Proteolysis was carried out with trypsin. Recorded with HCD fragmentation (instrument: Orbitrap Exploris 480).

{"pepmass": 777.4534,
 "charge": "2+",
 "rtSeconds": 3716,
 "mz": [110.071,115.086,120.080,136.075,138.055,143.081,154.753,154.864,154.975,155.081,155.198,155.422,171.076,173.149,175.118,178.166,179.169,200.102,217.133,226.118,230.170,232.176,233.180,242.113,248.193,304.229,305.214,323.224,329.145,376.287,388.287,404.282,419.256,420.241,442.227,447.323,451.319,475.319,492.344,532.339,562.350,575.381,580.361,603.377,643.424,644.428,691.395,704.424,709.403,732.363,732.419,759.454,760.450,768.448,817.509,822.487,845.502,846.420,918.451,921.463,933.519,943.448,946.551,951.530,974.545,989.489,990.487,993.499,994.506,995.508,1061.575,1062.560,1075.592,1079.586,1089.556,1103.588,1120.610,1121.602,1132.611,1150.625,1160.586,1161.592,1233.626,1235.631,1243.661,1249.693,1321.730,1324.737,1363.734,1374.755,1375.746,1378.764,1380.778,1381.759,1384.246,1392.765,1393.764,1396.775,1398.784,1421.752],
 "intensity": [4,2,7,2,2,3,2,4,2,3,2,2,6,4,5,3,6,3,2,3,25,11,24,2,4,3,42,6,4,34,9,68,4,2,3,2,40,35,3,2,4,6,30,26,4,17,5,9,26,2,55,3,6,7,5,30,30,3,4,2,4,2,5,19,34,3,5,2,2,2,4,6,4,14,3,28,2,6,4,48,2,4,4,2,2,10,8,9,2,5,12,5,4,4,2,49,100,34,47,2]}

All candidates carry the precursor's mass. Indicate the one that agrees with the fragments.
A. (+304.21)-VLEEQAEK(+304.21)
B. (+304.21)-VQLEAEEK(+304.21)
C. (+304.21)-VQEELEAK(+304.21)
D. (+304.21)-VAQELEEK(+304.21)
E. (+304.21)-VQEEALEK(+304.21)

It is D, (+304.21)-VAQELEEK(+304.21).

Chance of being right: 99%
Explained peaks: b1 (404.282), b4 (732.419), y7 (1150.625), cleaved tag (305.214), y1 (451.319), b2 (475.319), a1 (376.287), b6 (974.545), b5 (845.502), y2 (580.361), y4 (822.487), b7 (1103.588), b3 (603.377), y3 (709.403), y5 (951.530), y6 (1079.586), a4 (704.424), precursor-H2O²⁺ (768.448), y6-NH3 (1062.560), a3 (575.381), a5 (817.509), y3-H2O (691.395), a6 (946.551), AQE internal (329.145), y2-H2O (562.350), y6-H2O (1061.575), y5-H2O (933.519), a7 (1075.592), y7-H2O (1132.611), AQEL internal (442.227), AQ internal (200.102), a2 (447.323)